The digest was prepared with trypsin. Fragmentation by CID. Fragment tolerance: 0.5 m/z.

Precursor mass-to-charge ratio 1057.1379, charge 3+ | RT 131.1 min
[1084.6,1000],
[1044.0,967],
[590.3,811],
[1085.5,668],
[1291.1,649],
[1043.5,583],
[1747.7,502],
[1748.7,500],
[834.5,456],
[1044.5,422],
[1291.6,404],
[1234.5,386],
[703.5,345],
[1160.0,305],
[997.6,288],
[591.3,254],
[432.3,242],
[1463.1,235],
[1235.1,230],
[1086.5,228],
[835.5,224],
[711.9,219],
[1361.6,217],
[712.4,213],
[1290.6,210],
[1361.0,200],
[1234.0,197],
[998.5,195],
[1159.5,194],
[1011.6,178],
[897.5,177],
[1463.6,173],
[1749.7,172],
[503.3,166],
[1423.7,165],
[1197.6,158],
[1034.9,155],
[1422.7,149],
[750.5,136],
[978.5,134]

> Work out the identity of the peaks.
y3 (432.3) | y4 (503.3) | y5 (590.3) | y6 (703.5) | y7 (834.5) | y8 (997.6) | y9 (1084.6) | y10 (1197.6) | y12 (1422.7) | y12++ (711.9) | b4 (750.5) | b5 (897.5) | b6 (1011.6) | b12 (1747.7) | b15++ (1043.5) | b18++ (1234.0) | b19++ (1291.1) | b22++ (1463.1) | b17-H2O++ (1159.5) | y5 isotope (591.3) | y7 isotope (835.5) | y8 isotope (998.5) | y9 isotope (1085.5) | y12 isotope (1423.7) | b12 isotope (1748.7)

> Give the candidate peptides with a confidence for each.
(tmtpro)-TQTDFNDM(ox)EDDDPQISYMISAWAR, probability 99%